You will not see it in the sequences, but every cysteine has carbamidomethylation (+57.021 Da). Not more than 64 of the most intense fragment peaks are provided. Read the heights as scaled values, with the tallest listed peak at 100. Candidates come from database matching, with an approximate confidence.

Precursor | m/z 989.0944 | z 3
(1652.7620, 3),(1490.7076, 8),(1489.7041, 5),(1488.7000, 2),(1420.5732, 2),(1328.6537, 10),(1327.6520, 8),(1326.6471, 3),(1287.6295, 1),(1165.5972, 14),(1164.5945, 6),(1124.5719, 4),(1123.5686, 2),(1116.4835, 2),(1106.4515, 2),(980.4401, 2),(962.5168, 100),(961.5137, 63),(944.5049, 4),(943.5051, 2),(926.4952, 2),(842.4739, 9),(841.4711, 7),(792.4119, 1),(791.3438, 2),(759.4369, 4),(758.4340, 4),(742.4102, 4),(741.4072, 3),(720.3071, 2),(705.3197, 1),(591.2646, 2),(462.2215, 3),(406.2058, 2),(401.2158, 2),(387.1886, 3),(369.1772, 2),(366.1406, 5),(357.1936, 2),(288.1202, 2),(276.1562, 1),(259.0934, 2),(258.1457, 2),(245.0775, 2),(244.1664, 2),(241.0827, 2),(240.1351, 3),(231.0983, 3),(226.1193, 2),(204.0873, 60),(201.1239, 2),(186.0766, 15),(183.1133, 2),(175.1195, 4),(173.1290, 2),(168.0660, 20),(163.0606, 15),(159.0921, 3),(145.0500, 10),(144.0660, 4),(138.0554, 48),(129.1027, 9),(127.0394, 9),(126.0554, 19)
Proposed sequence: VTEGVTEEEDKEAQGQEGEEAEEGEEK
Assignment confidence: fairly high
Formula: C118H185N31O58
Precursor error: +4.5 ppm
Share of listed intensity explained: 7%
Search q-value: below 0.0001
Species: Mus musculus
Order taken from the database: V1-T2, E3-G4, V5-Q14, G15-E17, G18-E20, G24-E25, E26-K27
Labelled peaks:
129.1027: y1-H2O
387.1886: b4
462.2215: y4
183.1133: b2-H2O
1106.4515: y10
173.1290: a2
201.1239: b2
591.2646: y5
258.1457: y2-H2O
369.1772: b4-H2O
791.3438: y7
720.3071: y6
1420.5732: y13
276.1562: y2

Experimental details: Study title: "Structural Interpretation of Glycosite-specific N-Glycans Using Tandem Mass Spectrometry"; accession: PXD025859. Proteolysis was carried out with trypsin. Measured on Orbitrap Fusion Lumos (HCD).